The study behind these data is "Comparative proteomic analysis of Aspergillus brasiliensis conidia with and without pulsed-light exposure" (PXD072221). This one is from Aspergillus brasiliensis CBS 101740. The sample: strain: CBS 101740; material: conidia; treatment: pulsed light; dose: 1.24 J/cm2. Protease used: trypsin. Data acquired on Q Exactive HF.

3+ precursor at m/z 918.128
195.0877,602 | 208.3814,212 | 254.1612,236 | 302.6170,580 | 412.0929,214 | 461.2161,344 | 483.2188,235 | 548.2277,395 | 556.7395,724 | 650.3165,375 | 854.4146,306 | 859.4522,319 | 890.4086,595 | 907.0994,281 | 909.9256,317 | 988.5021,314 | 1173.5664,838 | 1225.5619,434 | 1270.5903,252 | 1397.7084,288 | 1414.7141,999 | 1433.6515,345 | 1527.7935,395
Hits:
1) GHLDNISNNM[Oxidation]LIGAINAENGEANKVK, probable, 90%
PTMs: oxidation on M10
Explained intensity: 62%
Protein: Aconitate hydratase, mitochondrial (ASPBRDRAFT_40905, A0A1L9UNG2)
Location: 589-614
Species: Aspergillus brasiliensis
Order taken from the database: G1-H2, L3-I6, S7-N9, G13-I15, N16-A17, N19-K26
Ions assigned: 859.45 -> y8 | 988.50 -> y9 | 1173.57 -> y11 | 1414.71 -> y14 | 1527.79 -> y15 | 195.09 -> b2 | 650.32 -> b6 | 483.22 -> b9^2+ | 556.74 -> b10^2+ | 1225.56 -> b11 | 1397.71 -> y14-NH3 | 548.23 -> b10-NH3^2+